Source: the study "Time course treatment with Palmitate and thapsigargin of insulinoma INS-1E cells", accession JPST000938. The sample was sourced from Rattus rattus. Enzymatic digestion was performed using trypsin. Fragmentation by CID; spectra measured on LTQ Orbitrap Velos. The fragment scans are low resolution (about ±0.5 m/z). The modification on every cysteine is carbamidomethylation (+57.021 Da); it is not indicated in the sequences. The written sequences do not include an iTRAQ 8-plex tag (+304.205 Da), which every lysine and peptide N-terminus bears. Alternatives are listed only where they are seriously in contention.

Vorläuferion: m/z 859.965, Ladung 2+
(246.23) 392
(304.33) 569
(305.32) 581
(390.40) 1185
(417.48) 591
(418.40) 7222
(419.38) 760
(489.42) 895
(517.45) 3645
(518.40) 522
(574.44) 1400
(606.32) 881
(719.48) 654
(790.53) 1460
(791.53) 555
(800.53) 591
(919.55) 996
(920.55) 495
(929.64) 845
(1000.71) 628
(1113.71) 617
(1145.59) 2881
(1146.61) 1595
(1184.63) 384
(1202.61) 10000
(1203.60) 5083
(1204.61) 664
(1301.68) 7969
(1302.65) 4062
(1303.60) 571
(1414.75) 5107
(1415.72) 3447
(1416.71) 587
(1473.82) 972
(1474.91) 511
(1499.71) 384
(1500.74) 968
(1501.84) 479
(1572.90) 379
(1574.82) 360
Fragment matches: y2 at 246.23; a1 at 390.40; b1 at 418.40; b1 iso1 at 419.38; a2 at 489.42; b2 at 517.45; b2 iso1 at 518.40; b3 at 574.44; y6 at 606.32; y7 at 719.48; y8 at 790.53; y8 iso1 at 791.53; b5 at 800.53; y9 at 919.55; y9 iso1 at 920.55; b6 at 929.64; b7 at 1000.71; b8 at 1113.71; y11 at 1145.59; y11 iso1 at 1146.61; y12-H2O at 1184.63; y12 at 1202.61; y12 iso1 at 1203.60; y13 at 1301.68; y13 iso1 at 1302.65; b12 at 1473.82; b12 iso1 at 1474.91
Ranked matches:
#1 LVGPEEALSSGEAR (confidence 99%)
Mods: only the fixed ones | Formula: C66[13C]7H123N20[15N]O26 | Theoretical neutral mass: 1717.9153 Da | Cleavages seen: 8 of 13 | Source protein: Multifunctional procollagen lysine hydroxylase and glycosyltransferase LH3 (Plod3, Q5U367) | Neutral mass: 1717.915 Da